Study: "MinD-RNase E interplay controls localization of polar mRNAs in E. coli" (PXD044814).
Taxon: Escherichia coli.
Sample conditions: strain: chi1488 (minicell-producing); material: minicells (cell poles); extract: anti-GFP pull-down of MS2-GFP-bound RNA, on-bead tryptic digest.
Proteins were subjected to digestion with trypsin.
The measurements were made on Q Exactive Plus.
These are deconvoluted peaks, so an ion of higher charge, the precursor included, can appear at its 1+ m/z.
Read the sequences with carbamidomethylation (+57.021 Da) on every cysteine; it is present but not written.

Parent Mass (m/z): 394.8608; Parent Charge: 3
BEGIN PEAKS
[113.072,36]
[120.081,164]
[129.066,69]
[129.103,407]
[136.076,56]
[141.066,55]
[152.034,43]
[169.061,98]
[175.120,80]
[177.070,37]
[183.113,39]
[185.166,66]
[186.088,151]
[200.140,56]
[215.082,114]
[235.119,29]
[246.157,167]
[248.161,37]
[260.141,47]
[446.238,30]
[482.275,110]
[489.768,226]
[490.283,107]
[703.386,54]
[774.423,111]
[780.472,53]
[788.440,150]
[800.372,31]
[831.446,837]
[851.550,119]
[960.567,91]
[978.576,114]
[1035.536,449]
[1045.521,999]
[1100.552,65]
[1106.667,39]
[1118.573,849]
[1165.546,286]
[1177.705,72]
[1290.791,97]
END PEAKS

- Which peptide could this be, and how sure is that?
  1) M(+15.99)GFGATRAEAR: 99%

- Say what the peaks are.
  120.081 imm. F; 141.066 b2-CH4SO; 175.120 y1; 177.070 a2; 246.157 y2; 446.238 y4; 703.386 y6; 774.423 y7; 831.446 y8; 1035.536 y10